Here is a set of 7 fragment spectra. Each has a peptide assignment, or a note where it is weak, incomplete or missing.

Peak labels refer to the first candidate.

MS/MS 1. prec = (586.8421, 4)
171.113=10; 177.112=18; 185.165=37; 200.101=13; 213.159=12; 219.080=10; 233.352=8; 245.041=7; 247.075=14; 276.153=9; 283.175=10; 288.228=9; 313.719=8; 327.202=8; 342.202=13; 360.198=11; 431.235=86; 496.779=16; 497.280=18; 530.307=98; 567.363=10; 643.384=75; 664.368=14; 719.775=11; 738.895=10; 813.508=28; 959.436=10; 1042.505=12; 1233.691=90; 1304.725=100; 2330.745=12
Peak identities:
* 171.113 = b1
* 185.165 = internal VL-CO
* 200.101 = internal QA
* 213.159 = internal VL
* 360.198 = y3
* 431.235 = y4
* 496.779 = b9^2
* 497.280 = b9^2+i
* 530.307 = y5
* 643.384 = y6
* 1233.691 = b11
* 1304.725 = b12
Ranking: {"[+57.0215]-LDAHKVLSALQAVQGLLVAQGR": "unlikely, 30%"}

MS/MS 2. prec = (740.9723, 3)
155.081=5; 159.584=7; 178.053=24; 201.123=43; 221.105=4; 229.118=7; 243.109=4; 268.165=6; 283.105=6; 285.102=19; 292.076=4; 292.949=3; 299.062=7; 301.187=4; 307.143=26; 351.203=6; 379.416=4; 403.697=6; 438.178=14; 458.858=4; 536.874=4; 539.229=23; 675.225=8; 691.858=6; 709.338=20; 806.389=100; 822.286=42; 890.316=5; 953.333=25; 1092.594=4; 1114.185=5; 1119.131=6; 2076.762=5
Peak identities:
* 155.081 = internal PG
* 221.105 = b2-CH4SO
* 243.109 = internal NQ
* 268.165 = internal PGL
* 285.102 = b2
* 292.076 = internal MC[+57.0215]
* 307.143 = y2
* 403.697 = y7^2
* 438.178 = y3
* 539.229 = y4
* 675.225 = b6
* 709.338 = y6
* 806.389 = y7
* 822.286 = b7
* 953.333 = b8
Ranking: {"M[+15.9949]HSMN[+0.9840]GFMYGNQPGLTMC[+57.0215]K": "probable, 85%", "MH[+15.9949]SMN[+0.9840]GFMYGNQPGLTMC[+57.0215]K": "unlikely, 5%"}
These differ only in where the modification sits.

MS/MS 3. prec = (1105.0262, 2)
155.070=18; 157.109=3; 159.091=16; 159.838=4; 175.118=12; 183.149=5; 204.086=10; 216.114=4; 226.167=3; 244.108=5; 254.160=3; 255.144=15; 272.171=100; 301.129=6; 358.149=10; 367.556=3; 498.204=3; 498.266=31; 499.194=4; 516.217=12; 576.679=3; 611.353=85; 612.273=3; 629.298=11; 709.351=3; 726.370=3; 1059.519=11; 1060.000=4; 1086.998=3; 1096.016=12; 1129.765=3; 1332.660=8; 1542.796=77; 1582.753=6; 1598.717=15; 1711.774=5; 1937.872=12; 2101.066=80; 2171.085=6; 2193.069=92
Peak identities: none
Ranking: unknown

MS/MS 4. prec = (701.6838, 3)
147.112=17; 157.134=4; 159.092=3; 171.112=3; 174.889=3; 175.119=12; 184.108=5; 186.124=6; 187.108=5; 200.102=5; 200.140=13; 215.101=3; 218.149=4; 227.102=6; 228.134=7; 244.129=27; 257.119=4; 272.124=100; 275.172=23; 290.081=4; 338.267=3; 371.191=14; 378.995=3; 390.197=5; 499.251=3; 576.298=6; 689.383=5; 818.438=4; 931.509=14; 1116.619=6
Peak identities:
* 147.112 = y1
* 186.124 = internal GK
* 187.108 = internal SV
* 200.102 = internal QA
* 200.140 = y2-H2O
* 215.101 = internal DV
* 218.149 = y2
* 228.134 = internal VQ
* 244.129 = a2
* 272.124 = b2
* 275.172 = y3
* 290.081 = internal C[+57.0215]E
* 371.191 = b3
* 390.197 = y4
* 499.251 = b4
* 576.298 = y6
* 689.383 = y7
* 931.509 = y9
* 1116.619 = y11
Ranking: {"[+57.0215]-VDVQAGAC[+57.0215]EGKLELSVDGAK": "likely, 75%"}

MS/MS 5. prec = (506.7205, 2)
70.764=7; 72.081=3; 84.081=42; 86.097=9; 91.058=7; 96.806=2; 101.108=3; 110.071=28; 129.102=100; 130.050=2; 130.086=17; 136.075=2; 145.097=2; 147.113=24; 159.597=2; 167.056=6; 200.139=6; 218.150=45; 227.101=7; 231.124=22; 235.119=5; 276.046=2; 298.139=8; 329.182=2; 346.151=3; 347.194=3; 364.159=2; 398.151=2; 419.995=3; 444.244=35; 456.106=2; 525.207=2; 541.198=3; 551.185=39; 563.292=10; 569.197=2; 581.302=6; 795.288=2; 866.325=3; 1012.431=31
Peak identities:
* 84.081 = imm(K-NH3)
* 101.108 = imm(K)
* 110.071 = imm(H)
* 129.102 = y1-H2O
* 130.086 = y1-NH3
* 147.113 = y1
* 200.139 = y2-H2O
* 218.150 = y2
* 227.101 = internal PE
* 235.119 = internal HP
* 276.046 = a2
* 298.139 = internal PEA
* 329.182 = y3-H2O
* 346.151 = internal HPE-H2O
* 347.194 = y3
* 364.159 = internal HPE
* 398.151 = b6^2
* 444.244 = y4
* 541.198 = a4
* 551.185 = b4-H2O
* 563.292 = y5-H2O
* 569.197 = b4
* 581.302 = y5
* 795.288 = b6
* 866.325 = b7
* 1012.431 = p
Ranking: {"C[+39.9949]C[+57.0215]KHPEAK": "likely, 75%"}

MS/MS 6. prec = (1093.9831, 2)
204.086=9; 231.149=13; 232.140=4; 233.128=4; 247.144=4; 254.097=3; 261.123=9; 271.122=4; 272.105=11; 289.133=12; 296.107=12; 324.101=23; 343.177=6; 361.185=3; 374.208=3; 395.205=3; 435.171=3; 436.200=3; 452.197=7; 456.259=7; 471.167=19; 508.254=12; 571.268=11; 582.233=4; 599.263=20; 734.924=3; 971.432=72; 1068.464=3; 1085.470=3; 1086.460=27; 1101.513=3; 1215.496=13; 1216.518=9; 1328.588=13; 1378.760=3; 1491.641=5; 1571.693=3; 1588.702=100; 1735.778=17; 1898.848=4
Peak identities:
* 232.140 = y2
* 233.128 = internal PY-CO
* 261.123 = internal PY
* 271.122 = b2-H2O
* 272.105 = b2-NH3
* 289.133 = b2
* 296.107 = internal C[+57.0215]Y-CO
* 324.101 = internal C[+57.0215]Y
* 374.208 = internal PYL
* 395.205 = y3
* 435.171 = b3-NH3
* 452.197 = b3
* 471.167 = internal C[+57.0215]YF
* 571.268 = a4
* 582.233 = b4-NH3
* 599.263 = b4
* 971.432 = y8
* 1085.470 = p-NH3^2
* 1086.460 = y9
* 1101.513 = b8
* 1215.496 = y10
* 1216.518 = b9
* 1328.588 = y11
* 1491.641 = y12
* 1571.693 = y13-NH3
* 1588.702 = y13
* 1735.778 = y14
* 1898.848 = y15
Ranking: {"KC[+57.0215]YFPYLEN[+0.9840]GYNQNYGR": "confident, 99%"}

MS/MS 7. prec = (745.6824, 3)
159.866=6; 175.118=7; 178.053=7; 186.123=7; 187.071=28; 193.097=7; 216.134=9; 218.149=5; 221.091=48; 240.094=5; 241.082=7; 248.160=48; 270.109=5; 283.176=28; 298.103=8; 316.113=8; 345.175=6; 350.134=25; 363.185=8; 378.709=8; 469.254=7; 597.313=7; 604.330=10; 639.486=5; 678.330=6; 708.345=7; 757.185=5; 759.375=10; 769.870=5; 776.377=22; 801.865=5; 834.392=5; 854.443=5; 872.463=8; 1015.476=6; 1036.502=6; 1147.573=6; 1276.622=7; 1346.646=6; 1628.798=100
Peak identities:
* 186.123 = internal GK
* 187.071 = internal GE
* 193.097 = a2
* 221.091 = b2
* 248.160 = y2
* 283.176 = internal PGK
* 298.103 = internal GEE-H2O
* 316.113 = internal GEE
* 345.175 = y3-H2O
* 350.134 = b3
* 363.185 = y3
* 469.254 = internal PGKW
* 597.313 = internal PGKWQ
* 604.330 = y5
* 776.377 = y7
* 1015.476 = y9-NH3
* 1628.798 = y14
Ranking: {"YGEEGAPGKWQQQGDLQDTK": "probable, 90%"}

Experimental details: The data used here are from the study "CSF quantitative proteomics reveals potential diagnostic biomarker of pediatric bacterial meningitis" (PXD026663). Sample species: Homo sapiens. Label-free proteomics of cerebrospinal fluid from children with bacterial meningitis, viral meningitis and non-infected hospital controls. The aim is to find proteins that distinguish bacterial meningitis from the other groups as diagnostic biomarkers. The peptides result from digestion with trypsin. Instrument: Q Exactive. Fragment m/z values are singly charged equivalents where a charge could be assigned, and as recorded otherwise.